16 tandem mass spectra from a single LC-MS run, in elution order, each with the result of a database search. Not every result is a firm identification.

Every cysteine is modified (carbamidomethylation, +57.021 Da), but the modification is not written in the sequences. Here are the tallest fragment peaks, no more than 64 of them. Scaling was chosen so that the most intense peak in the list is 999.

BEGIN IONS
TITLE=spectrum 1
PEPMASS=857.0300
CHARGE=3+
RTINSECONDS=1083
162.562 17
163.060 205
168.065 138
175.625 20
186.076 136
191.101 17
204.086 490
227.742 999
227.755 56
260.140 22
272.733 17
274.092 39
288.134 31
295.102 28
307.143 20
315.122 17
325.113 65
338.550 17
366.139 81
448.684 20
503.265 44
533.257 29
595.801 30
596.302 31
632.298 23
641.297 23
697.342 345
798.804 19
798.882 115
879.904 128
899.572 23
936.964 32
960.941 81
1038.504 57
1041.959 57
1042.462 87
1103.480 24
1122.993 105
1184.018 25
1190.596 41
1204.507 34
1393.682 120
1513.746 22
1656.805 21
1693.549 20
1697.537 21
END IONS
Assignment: TWN[+1378.4757]GTKPVCK
Confidence: 90%
Precursor mass error: +0.4 ppm; Intensity explained: 50%; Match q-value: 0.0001
Ions assigned: y2 (307.143); y4 (503.265); b2 (288.134); a2 (260.140); ox HexNAc-2H2O (168.065); ox HexNAc-H2O (186.076); ox HexNAc (204.086); ox HexHexNAc (366.139); Y0^2 (595.801); Y1^2 (697.342); Y2^2 (798.882); Y3^2 (879.904); Y4^2 (960.941); Y5^2 (1041.959); Y0 (1190.596); Y1 (1393.682); Y0^2+i (596.302); Y5^2+i (1042.462)

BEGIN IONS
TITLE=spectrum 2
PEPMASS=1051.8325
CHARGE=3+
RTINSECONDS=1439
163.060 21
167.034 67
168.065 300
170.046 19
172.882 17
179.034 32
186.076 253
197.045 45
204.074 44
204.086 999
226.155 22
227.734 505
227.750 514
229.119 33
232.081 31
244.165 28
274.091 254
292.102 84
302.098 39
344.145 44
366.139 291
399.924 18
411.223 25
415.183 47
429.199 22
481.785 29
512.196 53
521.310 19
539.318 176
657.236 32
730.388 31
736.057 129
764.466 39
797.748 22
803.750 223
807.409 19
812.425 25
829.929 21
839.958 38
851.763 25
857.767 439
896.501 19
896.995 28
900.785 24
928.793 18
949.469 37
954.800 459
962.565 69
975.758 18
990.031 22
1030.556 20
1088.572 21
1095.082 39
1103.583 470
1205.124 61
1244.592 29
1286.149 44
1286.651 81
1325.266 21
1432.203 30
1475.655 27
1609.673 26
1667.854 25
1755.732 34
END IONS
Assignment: LDDALEDTDKKPTPKPPTPK plus O-linked sugar of composition HexNAc1Hex1NeuAc2 (+947.323 Da), site not determined
Confidence: 90%
Ions assigned: y2 (244.165); y5 (539.318); y7 (764.466); y9 (962.565); y9^2 (481.785); y15^2 (839.958); y16^2 (896.501); b2 (229.119); b3 (344.145); b4 (415.183); b11 (1244.592); b15 (1667.854); y2-H2O (226.155); y5-H2O (521.310); ox HexNAc-2H2O (168.065); ox HexNAc-H2O (186.076); ox HexNAc (204.086); ox NeuAc-H2O (274.091); ox NeuAc (292.102); ox HexHexNAc (366.139); ox HexHexNAcNeuAc (657.236); Y0^3 (736.057); Y1^3 (803.750); Y0^2 (1103.583); Y1^2 (1205.124); int DDA (302.098); int DALE (429.199); y16^2+i (896.995)

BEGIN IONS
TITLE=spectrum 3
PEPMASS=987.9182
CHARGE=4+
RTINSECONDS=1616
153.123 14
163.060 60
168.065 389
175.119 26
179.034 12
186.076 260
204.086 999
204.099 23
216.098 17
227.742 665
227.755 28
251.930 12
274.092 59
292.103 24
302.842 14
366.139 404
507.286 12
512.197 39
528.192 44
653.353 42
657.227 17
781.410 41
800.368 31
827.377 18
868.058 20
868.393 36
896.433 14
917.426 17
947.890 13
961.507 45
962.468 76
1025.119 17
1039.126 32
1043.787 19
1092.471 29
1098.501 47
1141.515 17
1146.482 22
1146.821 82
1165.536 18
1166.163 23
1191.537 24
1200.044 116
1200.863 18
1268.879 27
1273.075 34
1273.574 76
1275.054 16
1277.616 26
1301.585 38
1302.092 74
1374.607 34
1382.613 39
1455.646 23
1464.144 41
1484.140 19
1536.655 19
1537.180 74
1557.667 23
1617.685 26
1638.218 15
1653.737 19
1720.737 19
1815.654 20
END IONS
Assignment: SQTNLTNCPFHDQPHLMR with an N-glycan of about 1753 Da, composition not settled
Confidence: 90%
Ions assigned: y1 (175.119); y5 (653.353); y6 (781.410); y7 (896.433); y10 (1277.616); b2 (216.098); b10-NH3 (1146.482); ox HexNAc-2H2O (168.065); ox HexNAc-H2O (186.076); ox HexNAc (204.086); ox HexHexNAc (366.139); ox HexHexNAcFuc (512.197); ox Hex2HexNAc (528.192); Y1^3 (800.368); Y2^3 (868.058); Y0^2 (1098.501); Y1^2 (1200.044); Y1+Fuc^2 (1273.075); Y2^2 (1301.585); Y2+Fuc^2 (1374.607); Y3^2 (1382.613); Y2^3+i (868.393); Y1+Fuc^2+i (1273.574); Y2^2+i (1302.092)

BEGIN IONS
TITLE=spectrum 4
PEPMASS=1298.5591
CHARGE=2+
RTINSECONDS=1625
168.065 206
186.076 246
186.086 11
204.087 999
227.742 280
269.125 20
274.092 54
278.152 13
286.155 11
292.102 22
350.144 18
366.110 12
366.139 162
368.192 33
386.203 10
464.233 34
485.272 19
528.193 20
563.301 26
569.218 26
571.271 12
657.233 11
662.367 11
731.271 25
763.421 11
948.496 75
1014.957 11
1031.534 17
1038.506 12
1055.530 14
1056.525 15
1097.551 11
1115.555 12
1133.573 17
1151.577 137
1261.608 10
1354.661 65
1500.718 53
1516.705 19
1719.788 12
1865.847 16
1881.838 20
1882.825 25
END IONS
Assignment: NATVVWMK with an N-glycan of about 1648 Da, composition not settled
Confidence: 90%
Ions assigned: y2 (278.152); y3 (464.233); y4 (563.301); y5 (662.367); y6 (763.421); b2 (186.086); b4 (386.203); b5 (485.272); b3-H2O (269.125); b4-H2O (368.192); ox HexNAc-2H2O (168.065); ox HexNAc-H2O (186.076); ox HexNAc (204.087); ox HexHexNAc (366.139); ox Hex2HexNAc (528.193); Y0 (948.496); Y1 (1151.577); Y2 (1354.661); Y2+Fuc (1500.718); Y3 (1516.705); int VW (286.155)

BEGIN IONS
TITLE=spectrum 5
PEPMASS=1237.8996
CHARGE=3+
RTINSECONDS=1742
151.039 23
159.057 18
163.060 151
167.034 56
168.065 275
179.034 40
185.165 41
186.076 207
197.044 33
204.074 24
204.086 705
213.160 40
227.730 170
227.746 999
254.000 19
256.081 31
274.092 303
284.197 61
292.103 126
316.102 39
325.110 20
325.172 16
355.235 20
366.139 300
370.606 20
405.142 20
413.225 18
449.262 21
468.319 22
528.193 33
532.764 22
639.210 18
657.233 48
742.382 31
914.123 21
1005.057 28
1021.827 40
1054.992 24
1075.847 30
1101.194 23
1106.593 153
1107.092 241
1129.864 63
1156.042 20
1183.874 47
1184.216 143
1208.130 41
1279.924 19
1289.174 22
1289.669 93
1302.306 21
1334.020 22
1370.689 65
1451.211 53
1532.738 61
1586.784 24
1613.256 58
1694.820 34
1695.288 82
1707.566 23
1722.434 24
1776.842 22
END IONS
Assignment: LVAIAVIDEKNTSLEHTR, glycosylated (about 1703 Da of glycan, composition uncertain)
Confidence: 90%
Ions assigned: y3 (413.225); y6 (742.382); b2 (213.160); b3 (284.197); b5 (468.319); a2 (185.165); ox HexNAc-2H2O (168.065); ox HexNAc-H2O (186.076); ox HexNAc (204.086); ox HexHexNAc (366.139); ox Hex2HexNAc (528.193); Y0^2 (1005.057); Y1^2 (1106.593); Y2^2 (1208.130); Y5^2 (1451.211); int VAIA (355.235); Y1^2+i (1107.092)

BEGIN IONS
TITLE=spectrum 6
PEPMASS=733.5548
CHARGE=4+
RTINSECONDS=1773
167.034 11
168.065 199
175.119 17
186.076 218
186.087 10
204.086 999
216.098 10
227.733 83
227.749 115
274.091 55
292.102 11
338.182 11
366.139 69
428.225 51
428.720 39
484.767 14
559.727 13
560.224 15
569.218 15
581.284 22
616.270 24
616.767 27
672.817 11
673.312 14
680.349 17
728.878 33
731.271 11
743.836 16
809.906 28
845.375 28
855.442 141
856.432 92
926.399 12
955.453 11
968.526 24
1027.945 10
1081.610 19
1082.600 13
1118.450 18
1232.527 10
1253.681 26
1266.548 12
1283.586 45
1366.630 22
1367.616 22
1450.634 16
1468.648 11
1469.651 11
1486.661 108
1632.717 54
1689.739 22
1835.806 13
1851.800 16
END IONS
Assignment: NATGMEVGWYR, glycosylated (about 1648 Da of glycan, composition uncertain)
Confidence: 90%
Ions assigned: y1 (175.119); y2 (338.182); y4 (581.284); y5 (680.349); b2 (186.087); ox HexNAc-2H2O (168.065); ox HexNAc-H2O (186.076); ox HexNAc (204.086); ox HexHexNAc (366.139); Y1^2 (743.836); Y2^2 (845.375); Y3^2 (926.399); Y0 (1283.586); Y1 (1486.661); Y1+Fuc (1632.717); Y2 (1689.739); Y2+Fuc (1835.806); Y3 (1851.800)

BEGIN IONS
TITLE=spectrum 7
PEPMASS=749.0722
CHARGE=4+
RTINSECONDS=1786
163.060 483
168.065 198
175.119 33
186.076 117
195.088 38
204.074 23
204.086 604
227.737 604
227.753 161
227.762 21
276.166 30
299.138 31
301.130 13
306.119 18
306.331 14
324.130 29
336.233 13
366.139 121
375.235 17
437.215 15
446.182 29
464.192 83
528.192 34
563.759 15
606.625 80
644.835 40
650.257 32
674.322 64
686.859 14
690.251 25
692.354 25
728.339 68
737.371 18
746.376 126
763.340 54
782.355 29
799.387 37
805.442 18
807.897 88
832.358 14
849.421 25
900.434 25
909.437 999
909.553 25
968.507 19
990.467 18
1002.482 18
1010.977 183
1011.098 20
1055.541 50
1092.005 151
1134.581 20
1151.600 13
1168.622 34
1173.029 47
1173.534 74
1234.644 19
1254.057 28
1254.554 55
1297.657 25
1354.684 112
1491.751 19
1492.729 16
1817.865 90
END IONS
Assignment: YYHGELSYLN[+1378.4757]VTR
Confidence: 90%
Precursor mass error: +0.1 ppm; Intensity explained: 64%; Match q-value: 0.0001
Ions assigned: y1 (175.119); y2 (276.166); y3 (375.235); y10 (1151.600); y11^2 (644.835); b3 (464.192); b5 (650.257); b6 (763.340); b9^2 (563.759); y10-NH3 (1134.581); b3-H2O (446.182); b7-H2O (832.358); a2 (299.138); ox HexNAc-2H2O (168.065); ox HexNAc-H2O (186.076); ox HexNAc (204.086); ox HexHexNAc (366.139); ox Hex2HexNAc (528.192); Y1^3 (606.625); Y2^3 (674.322); Y3^3 (728.339); Y4^3 (782.355); Y0^2 (807.897); Y1^2 (909.437); Y2^2 (1010.977); Y3^2 (1092.005); Y4^2 (1173.029); Y5^2 (1254.057); Y1 (1817.865); int HG (195.088); int YH (301.130); int HGE-H2O (306.119); int HGE (324.130); int HGEL (437.215); Y4^2+i (1173.534); Y5^2+i (1254.554)

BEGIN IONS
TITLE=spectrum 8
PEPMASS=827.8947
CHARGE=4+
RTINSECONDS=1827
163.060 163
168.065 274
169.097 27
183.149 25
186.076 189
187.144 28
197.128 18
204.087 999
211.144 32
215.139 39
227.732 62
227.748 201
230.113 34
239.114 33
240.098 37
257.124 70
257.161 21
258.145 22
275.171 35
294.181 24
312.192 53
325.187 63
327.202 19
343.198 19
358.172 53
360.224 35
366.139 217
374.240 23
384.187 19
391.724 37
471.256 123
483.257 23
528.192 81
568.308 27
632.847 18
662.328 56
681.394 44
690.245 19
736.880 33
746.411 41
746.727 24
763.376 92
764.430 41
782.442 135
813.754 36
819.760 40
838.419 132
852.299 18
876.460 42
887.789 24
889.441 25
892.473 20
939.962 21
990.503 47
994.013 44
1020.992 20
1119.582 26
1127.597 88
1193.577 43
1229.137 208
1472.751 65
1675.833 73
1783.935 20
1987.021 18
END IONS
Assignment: ITQQPLTPASQVN[+1054.3700]LTCQVQK
Confidence: 90%
Precursor mass error: +0.3 ppm; Intensity explained: 75%; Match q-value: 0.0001
Ions assigned: y2 (275.171); y3 (374.240); y5 (662.328); y6 (763.376); y7 (876.460); y8 (990.503); y13 (1472.751); y13^2 (736.880); y16 (1783.935); y16^2 (892.473); b2 (215.139); b3 (343.198); b4 (471.256); b5 (568.308); b6 (681.394); b7 (782.442); y2-H2O (257.161); y2-NH3 (258.145); b2-H2O (197.128); b3-H2O (325.187); b7-H2O (764.430); a2 (187.144); ox HexNAc-2H2O (168.065); ox HexNAc-H2O (186.076); ox HexNAc (204.087); ox HexHexNAc (366.139); ox Hex2HexNAc (528.192); Y1^3 (819.760); Y0^2 (1127.597); Y1^2 (1229.137); int PA (169.097); int PL-CO (183.149); int PL (211.144); int TQ (230.113); int QQ (257.124); int PLT-H2O (294.181); int PLT (312.192); int VNL (327.202); int TQQ (358.172); int PASQ (384.187); int PASQV (483.257)

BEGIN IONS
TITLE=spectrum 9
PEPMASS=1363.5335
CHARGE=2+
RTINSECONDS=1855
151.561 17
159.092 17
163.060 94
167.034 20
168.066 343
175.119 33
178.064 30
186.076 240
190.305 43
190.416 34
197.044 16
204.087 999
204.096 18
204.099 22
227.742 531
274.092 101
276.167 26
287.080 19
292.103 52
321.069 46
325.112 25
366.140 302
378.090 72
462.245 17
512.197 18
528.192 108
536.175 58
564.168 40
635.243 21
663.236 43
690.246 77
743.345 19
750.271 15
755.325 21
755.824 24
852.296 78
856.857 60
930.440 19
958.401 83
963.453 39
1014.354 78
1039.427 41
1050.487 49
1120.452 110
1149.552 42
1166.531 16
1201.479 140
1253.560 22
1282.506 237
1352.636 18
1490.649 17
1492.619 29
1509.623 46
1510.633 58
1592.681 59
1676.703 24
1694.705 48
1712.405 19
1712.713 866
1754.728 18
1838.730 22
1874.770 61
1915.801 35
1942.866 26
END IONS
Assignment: CCGWVSPSNWTR carrying about 1216 Da of N-glycan of unsettled composition
Confidence: 90%
Ions assigned: y1 (175.119); y2 (276.167); y3 (462.245); b2 (321.069); b3 (378.090); b4 (564.168); b5 (663.236); b6 (750.271); y6-NH3 (743.345); a4 (536.175); a5 (635.243); ox HexNAc-2H2O (168.066); ox HexNAc-H2O (186.076); ox HexNAc (204.087); ox HexHexNAc (366.140); ox Hex2HexNAc (528.192); Y0^2 (755.325); Y1^2 (856.857); Y2^2 (958.401); Y3^2 (1039.427); Y4^2 (1120.452); Y5^2 (1201.479); Y0 (1509.623); Y1 (1712.713); Y2 (1915.801); W immonium (159.092); Y0^2+i (755.824); Y0+i (1510.633)

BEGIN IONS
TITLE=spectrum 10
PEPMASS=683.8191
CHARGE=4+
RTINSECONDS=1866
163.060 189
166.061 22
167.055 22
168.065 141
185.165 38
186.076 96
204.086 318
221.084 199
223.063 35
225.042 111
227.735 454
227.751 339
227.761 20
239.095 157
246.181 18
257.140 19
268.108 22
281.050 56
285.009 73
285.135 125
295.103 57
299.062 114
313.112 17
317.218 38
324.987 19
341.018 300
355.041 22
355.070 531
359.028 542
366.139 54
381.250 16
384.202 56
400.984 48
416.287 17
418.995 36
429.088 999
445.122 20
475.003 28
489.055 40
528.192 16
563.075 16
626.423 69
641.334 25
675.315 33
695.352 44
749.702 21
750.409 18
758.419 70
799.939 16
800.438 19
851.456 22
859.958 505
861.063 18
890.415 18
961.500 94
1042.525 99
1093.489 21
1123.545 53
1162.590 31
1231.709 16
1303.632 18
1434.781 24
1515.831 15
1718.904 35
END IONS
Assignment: FHVN[+1216.4229]YTQPLVAVK
Confidence: 90%
Precursor mass error: -0.0 ppm; Intensity explained: 29%; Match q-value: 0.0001
Ions assigned: y2 (246.181); y3 (317.218); y4 (416.287); y6 (626.423); y11 (1231.709); b2 (285.135); b3 (384.202); b7 (890.415); a2 (257.140); ox HexNAc-2H2O (168.065); ox HexNAc-H2O (186.076); ox HexNAc (204.086); ox HexHexNAc (366.139); ox Hex2HexNAc (528.192); Y2^3 (641.334); Y3^3 (695.352); Y0^2 (758.419); Y1^2 (859.958); Y2^2 (961.500); Y3^2 (1042.525); Y4^2 (1123.545); Y0 (1515.831); Y1 (1718.904); int PLVA (381.250)

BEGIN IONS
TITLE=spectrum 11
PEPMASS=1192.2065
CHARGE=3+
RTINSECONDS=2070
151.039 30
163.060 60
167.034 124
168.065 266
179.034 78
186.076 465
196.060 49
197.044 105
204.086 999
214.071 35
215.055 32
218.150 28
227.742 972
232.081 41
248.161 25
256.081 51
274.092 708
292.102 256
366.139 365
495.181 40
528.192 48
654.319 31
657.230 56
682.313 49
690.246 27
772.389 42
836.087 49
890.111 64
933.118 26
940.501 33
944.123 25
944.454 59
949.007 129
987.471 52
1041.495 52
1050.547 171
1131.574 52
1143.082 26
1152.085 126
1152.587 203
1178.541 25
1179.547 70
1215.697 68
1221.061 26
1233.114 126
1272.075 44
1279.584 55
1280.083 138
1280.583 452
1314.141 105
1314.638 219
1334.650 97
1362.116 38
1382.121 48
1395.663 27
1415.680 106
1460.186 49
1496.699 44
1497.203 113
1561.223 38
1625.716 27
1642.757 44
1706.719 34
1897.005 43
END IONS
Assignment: unidentified

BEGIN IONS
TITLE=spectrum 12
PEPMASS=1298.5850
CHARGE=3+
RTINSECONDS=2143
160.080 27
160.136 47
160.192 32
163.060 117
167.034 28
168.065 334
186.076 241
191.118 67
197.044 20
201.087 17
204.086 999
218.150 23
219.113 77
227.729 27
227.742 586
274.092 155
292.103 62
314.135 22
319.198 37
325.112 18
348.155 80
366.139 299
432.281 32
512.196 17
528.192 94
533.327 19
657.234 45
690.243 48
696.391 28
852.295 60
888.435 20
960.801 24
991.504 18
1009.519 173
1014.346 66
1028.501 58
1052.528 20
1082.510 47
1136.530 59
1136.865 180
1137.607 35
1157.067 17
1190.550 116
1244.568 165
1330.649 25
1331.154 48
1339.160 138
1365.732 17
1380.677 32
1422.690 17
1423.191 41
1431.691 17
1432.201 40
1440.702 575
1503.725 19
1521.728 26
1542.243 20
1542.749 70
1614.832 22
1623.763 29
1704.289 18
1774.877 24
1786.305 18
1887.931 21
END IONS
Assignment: FAEINGSALCSYNIKPSEYTLTAK plus an N-glycan near 1216 Da; its composition is open
Confidence: 90%
Ions assigned: y2 (218.150); y3 (319.198); y4 (432.281); y5 (533.327); y6 (696.391); y9 (1009.519); y10 (1137.607); y14 (1614.832); y15 (1774.877); y16 (1887.931); b2 (219.113); b3 (348.155); y9-H2O (991.504); y21-NH3^2 (1157.067); a2 (191.118); ox HexNAc-2H2O (168.065); ox HexNAc-H2O (186.076); ox HexNAc (204.086); ox HexHexNAc (366.139); ox Hex2HexNAc (528.192); Y1^3 (960.801); Y2^3 (1028.501); Y3^3 (1082.510); Y4^3 (1136.530); Y5^3 (1190.550); Y0^2 (1339.160); Y1^2 (1440.702); Y2^2 (1542.243); Y4^2 (1704.289); int AE (201.087); int PSE (314.135); Y4^3+i (1136.865); Y2^2+i (1542.749)

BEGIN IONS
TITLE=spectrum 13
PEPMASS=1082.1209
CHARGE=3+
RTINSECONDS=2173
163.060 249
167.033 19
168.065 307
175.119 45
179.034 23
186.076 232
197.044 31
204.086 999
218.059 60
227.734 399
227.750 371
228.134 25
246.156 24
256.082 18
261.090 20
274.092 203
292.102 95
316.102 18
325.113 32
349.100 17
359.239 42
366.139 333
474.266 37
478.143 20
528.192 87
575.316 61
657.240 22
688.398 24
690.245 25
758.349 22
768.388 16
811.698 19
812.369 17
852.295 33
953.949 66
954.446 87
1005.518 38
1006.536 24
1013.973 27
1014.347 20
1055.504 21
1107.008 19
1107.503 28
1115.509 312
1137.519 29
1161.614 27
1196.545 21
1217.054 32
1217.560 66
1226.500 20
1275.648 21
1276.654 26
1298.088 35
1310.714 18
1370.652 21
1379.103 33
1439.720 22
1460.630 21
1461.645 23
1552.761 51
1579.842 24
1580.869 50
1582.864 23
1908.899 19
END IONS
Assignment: GCMESINYNGVNITDLAR, glycosylated (about 1216 Da of glycan, composition uncertain), taking the precursor as the M+1 isotope peak
Confidence: 90%
Ions assigned: y1 (175.119); y2 (246.156); y3 (359.239); y4 (474.266); y5 (575.316); y6 (688.398); b2 (218.059); b3 (349.100); b4 (478.143); ox HexNAc-2H2O (168.065); ox HexNAc-H2O (186.076); ox HexNAc (204.086); ox HexHexNAc (366.139); ox Hex2HexNAc (528.192); Y2^3 (811.698); Y0^2 (1013.973); Y1^2 (1115.509); Y2^2 (1217.054); Y4^2 (1379.103); int IN (228.134); int ME (261.090); Y2^2+i (1217.560)

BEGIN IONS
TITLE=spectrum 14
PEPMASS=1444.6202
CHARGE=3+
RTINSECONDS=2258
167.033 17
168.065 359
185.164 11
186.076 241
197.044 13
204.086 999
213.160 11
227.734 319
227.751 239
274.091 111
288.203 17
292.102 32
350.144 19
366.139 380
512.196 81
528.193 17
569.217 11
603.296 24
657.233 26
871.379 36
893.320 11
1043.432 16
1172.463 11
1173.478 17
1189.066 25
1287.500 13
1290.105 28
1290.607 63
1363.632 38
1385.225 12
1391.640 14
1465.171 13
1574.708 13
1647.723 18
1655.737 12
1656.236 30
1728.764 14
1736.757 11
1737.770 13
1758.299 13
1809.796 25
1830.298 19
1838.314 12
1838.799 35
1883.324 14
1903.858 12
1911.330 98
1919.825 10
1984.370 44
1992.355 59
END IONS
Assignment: VLTLANFTTKDEGDYMCELR, glycosylated (about 1956 Da of glycan, composition uncertain)
Confidence: 90%
Ions assigned: y2 (288.203); y6 (871.379); y8 (1043.432); y9 (1172.463); y10 (1287.500); b2 (213.160); a2 (185.164); ox HexNAc-2H2O (168.065); ox HexNAc-H2O (186.076); ox HexNAc (204.086); ox HexHexNAc (366.139); ox HexHexNAcFuc (512.196); ox Hex2HexNAc (528.193); Y1^2 (1290.105); Y2^2 (1391.640); Y1^2+i (1290.607)

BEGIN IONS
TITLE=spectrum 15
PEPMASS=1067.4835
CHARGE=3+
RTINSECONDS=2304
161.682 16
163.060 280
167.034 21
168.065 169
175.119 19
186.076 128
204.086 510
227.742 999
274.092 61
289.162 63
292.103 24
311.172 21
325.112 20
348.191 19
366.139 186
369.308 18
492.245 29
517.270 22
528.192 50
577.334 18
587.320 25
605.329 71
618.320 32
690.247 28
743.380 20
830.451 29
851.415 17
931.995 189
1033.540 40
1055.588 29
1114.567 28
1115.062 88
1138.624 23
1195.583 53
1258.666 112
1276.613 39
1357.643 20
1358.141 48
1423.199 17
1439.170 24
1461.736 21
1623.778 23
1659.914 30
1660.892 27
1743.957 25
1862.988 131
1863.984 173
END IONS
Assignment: LAYSGIPLNLTLDNR with an N-glycan of about 1541 Da, composition not settled
Confidence: 90%
Ions assigned: y1 (175.119); y2 (289.162); y4 (517.270); y5 (618.320); y9 (1055.588); b3 (348.191); b5 (492.245); b6 (605.329); b6-H2O (587.320); a6 (577.334); ox HexNAc-2H2O (168.065); ox HexNAc-H2O (186.076); ox HexNAc (204.086); ox HexHexNAc (366.139); ox Hex2HexNAc (528.192); Y3^3 (743.380); Y0^2 (830.451); Y5^3 (851.415); Y1^2 (931.995); Y2^2 (1033.540); Y3^2 (1114.567); Y4^2 (1195.583); Y5^2 (1276.613); Y0 (1659.914); Y1 (1862.988); Y1+i (1863.984)

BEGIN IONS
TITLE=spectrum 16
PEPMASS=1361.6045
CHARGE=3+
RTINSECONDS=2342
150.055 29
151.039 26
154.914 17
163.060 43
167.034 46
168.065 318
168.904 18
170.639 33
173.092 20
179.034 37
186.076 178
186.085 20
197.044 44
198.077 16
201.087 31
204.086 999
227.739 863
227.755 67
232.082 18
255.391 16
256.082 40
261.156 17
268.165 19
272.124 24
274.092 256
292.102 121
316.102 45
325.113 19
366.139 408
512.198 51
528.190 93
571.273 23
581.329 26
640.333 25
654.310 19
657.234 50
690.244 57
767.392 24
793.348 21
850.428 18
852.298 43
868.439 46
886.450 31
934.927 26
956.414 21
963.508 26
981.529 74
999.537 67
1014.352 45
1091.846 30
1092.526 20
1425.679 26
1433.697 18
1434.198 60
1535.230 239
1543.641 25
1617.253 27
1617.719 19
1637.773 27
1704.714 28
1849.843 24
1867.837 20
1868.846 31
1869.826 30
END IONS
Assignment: AEALGETLTLPGLVSADNGTYTCEAANK carrying about 1216 Da of N-glycan of unsettled composition
Confidence: 90%
Ions assigned: y2 (261.156); y7 (793.348); y8 (956.414); y18 (1867.837); b2 (201.087); b3 (272.124); b6 (571.273); b9 (886.450); b10 (999.537); y18-H2O (1849.843); b7-H2O (654.310); b8-H2O (767.392); b9-H2O (868.439); b10-H2O (981.529); a2 (173.092); ox HexNAc-2H2O (168.065); ox HexNAc-H2O (186.076); ox HexNAc (204.086); ox HexHexNAc (366.139); ox Hex2HexNAc (528.190); Y0^2 (1433.697); Y1^2 (1535.230); int AN (186.085); int LPG (268.165); Y0^2+i (1434.198); y18+i (1868.846)

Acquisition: Proteins were proteolysed with trypsin. Peptides were fragmented with HCD.